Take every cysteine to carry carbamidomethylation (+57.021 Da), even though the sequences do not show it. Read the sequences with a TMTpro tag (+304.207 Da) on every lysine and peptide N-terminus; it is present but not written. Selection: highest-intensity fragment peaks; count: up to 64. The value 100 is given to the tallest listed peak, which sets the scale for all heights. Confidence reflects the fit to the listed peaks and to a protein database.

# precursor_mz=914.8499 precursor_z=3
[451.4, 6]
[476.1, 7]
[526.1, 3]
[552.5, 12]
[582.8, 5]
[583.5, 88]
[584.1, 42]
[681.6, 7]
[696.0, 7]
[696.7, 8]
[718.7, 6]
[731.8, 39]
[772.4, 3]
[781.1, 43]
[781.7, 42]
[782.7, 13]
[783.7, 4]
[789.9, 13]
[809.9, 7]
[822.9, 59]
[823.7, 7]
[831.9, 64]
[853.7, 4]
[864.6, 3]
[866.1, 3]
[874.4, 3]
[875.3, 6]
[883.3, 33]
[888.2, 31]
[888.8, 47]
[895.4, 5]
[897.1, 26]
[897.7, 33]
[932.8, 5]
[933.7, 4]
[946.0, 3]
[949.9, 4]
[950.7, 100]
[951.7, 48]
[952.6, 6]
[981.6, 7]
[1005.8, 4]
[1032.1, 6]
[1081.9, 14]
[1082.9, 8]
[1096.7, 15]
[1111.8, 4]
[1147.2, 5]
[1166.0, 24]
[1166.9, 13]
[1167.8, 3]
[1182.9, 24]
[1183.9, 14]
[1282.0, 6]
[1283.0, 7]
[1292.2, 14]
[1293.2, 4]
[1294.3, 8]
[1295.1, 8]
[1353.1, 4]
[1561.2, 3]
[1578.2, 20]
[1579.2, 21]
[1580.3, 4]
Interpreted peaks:
552.5 y2 +TK
681.6 y3 +E
782.7 y4 +T
853.7 y5 +A
950.7 y6 +P
476.1 y6^2+
1081.9 y7 +M
1182.9 y8 +T
1282.0 y9 +V
1353.1 y10 +A
1578.2 y12 +PQ
789.9 y12^2+
526.1 b4^2+
1166.0 b5 +D
696.0 b7^2+ +PQ
731.8 b8^2+ +A
1561.2 b9 +V
781.1 b9^2+
831.9 b10^2+ +T
897.1 b11^2+ +M
946.0 b12^2+ +P
1032.1 b14^2+ +AT
932.8 y6-18
822.9 b10-18^2+
888.2 b11-18^2+
783.7 y4 isotope
933.7 y6-18 isotope
951.7 y6 isotope
1082.9 y7 isotope
1166.9 b5 isotope
1183.9 y8 isotope
1579.2 y12 isotope
Interpretation: KQNADPQAVTMPATETK
Estimated probability: 0.99
Molecular formula: C100[13C]21H203N25[15N]6O37S
Theoretical neutral mass: 2741.5204 Da
Mass error: +2.7 ppm
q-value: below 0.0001
Source protein: Melanoma-associated antigen D2 (MAGED2, Q9UNF1)
Position in protein: 108-124

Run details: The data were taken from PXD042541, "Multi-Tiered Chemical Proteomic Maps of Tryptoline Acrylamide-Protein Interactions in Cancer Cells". The sample was sourced from Homo sapiens. Sample details: strain: Ramos; material: cells. Digest: trypsin. Fragmentation method: CID. Fragments were measured at unit resolution, so match them within 0.5 m/z.